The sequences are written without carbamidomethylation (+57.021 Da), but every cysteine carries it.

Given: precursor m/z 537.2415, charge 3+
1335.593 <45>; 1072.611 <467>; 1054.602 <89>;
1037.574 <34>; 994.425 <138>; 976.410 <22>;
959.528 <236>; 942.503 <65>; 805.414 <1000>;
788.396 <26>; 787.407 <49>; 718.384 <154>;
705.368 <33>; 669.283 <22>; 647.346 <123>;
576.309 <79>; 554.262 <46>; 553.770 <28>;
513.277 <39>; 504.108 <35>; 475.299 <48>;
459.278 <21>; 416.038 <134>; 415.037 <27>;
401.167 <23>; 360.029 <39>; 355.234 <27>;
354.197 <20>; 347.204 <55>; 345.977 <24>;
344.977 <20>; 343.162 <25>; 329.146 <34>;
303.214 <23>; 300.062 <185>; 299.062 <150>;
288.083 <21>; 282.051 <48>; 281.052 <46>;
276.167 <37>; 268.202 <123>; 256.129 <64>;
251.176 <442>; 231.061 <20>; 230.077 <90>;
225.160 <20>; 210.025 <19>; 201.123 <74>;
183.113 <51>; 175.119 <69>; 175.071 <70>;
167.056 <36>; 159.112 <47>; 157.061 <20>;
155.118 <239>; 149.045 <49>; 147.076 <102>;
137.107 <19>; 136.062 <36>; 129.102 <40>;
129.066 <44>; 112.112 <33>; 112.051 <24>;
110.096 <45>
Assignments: y1 175.119, y2 276.167, y5 705.368, y8^2 554.262
First choice: WDSNICELH(+15.99)YTR - 0.40

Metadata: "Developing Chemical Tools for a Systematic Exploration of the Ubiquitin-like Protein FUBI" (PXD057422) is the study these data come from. The sample is from Homo sapiens. Experimental condition: strain: HEK293T; material: cell lysate pulldown; extract: neutravidin affinity pulldown. For digestion, trypsin was used. Analysis was carried out on Orbitrap Exploris 480. The peak lists were processed by MaxQuant, which moves fragments of known charge to their 1+ m/z.